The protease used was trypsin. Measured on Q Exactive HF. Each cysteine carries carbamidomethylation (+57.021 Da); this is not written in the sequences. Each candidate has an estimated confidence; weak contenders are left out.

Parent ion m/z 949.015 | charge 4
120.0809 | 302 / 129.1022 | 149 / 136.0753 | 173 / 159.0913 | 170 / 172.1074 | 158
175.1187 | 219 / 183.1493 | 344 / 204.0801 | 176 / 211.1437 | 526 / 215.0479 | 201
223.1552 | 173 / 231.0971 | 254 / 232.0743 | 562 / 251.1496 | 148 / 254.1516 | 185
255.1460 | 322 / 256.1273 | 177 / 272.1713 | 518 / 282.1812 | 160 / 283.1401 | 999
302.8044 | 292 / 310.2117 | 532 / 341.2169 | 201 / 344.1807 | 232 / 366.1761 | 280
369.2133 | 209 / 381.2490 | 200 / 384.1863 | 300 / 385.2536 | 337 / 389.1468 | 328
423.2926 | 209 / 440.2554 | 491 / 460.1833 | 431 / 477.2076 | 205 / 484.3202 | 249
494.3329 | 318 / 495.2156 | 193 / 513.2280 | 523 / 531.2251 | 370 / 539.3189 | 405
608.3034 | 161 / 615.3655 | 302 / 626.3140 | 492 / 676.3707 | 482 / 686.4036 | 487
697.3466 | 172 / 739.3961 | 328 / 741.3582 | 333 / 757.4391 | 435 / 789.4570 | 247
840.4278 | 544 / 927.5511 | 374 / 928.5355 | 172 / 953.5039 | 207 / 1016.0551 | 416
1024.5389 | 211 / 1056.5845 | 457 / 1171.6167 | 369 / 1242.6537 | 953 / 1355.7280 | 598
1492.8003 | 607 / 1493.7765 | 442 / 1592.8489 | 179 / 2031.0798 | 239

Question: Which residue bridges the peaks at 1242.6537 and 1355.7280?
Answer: Spacing 113.0743 -> leucine or isoleucine (L/I), residue mass 113.0841.

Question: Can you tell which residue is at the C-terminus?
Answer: Arginine, R.

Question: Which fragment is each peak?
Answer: y1 (175.1187); y2 (272.1713); y3 (385.2536); y4 (484.3202); y5 (615.3655); y6 (686.4036); y7 (757.4391); y9 (927.5511); y10 (1056.5845); y11 (1171.6167); y12 (1242.6537); y13 (1355.7280); y14 (1492.8003); y20 (2031.0798); y20 2+ (1016.0551); b2 (232.0743); b4 (460.1833); b5 (531.2251); b7 (741.3582); b8 (840.4278); b9 (953.5039); b10 (1024.5389); y2-NH3 (255.1460); a2 (204.0801); int PL-CO (183.1493); int PL (211.1437); int HI-CO (223.1552); int TE (231.0971); int HI (251.1496); int PTG (256.1273); int APL (282.1812); int PGQ (283.1401); int PLV (310.2117); int GLAV (341.2169); int TEL (344.1807); int LPTG (369.2133); int APLV (381.2490); int PGQT (384.1863); int CLD (389.1468); int PLVL (423.2926); int PLVLA (494.3329); int PGQTE (513.2280); int PTGLAV (539.3189); int PGQTEL (626.3140)

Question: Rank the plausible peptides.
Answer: ACLDAPLVLAPGQTELLPTGLAVHIADEGLAAMVLPR - confident

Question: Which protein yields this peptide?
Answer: Deoxyuridine 5'-triphosphate nucleotidohydrolase (dut, B4F0W6, Proteus mirabilis), residues 34 to 70.

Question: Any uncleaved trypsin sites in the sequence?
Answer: None.

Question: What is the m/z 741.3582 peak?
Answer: m/z 741.3582 is b7: the first 7 residues (ACLDAPL), charge 1+.